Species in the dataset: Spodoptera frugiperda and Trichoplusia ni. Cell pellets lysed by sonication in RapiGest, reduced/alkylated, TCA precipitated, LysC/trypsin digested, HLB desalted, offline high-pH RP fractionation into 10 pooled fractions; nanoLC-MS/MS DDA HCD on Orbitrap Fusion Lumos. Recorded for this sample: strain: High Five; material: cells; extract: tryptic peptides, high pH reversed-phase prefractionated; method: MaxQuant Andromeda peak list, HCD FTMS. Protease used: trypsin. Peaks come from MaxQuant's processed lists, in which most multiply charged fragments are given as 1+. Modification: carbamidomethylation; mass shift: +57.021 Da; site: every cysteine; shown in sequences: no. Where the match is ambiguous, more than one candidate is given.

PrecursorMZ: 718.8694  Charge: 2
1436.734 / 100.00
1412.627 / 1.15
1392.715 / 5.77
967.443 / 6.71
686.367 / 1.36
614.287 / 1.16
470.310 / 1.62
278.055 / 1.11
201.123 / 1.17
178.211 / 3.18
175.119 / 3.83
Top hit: TVLRPGNYTMER
Certainty: 0.90
Mods: none | Chemical formula: C61H101N19O19S | Monoisotopic mass: 1435.7242 Da | Explained intensity: 89% | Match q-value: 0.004 | Observed mass: 1435.724 Da | Order taken from the database: T1-V2, L3-R4, P5-E11
Fragment ions: 175.12 is y1, 967.44 is y8, 201.12 is b2, 470.31 is b4, 1436.73 is p